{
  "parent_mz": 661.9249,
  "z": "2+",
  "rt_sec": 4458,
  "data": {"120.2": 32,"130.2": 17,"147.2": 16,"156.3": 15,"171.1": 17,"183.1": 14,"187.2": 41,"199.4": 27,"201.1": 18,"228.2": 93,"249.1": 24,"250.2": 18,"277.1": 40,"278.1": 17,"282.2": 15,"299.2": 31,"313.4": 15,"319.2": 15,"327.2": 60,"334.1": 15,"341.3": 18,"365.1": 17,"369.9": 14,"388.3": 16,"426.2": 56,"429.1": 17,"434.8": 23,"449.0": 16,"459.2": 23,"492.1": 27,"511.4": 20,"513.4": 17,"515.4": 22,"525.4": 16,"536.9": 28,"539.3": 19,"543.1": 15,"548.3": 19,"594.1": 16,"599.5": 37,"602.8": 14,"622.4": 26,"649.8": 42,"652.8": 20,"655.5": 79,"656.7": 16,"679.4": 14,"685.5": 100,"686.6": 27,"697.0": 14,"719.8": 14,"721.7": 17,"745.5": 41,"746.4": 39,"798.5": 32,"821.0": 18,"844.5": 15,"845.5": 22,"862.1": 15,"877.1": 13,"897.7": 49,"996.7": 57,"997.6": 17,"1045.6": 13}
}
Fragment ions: 685.5 is y7+, 228.2 is b3+, 327.2 is b4+, 996.7 is y10+, 426.2 is b5+, 897.7 is y9+, 798.5 is y8+, 299.2 is a4+, 686.6 is y7+ iso1, 652.8 is precursor-H2O++, 997.6 is y10+ iso1, 147.2 is y1+, 525.4 is b6+, 1045.6 is b12-H2O+
Matches:
1) GVAVVVIPGTVALK	strong, 90%
Mass error: +1.5 ppm; Cleavages seen: 6 of 13; Protein's organism: Methylorubrum extorquens; Observed mass: 1321.835 Da

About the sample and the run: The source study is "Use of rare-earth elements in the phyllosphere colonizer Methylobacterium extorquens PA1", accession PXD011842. This sample is of Methylorubrum extorquens PA1 origin. Sample conditions: strain: PA1; material: bacterial cells; setting: in planta (Arabidopsis thaliana phyllosphere). Digestion enzyme: trypsin. Spectra were acquired by HCD fragmentation; the instrument was Orbitrap Fusion. Fragment m/z values are accurate only to about 0.5.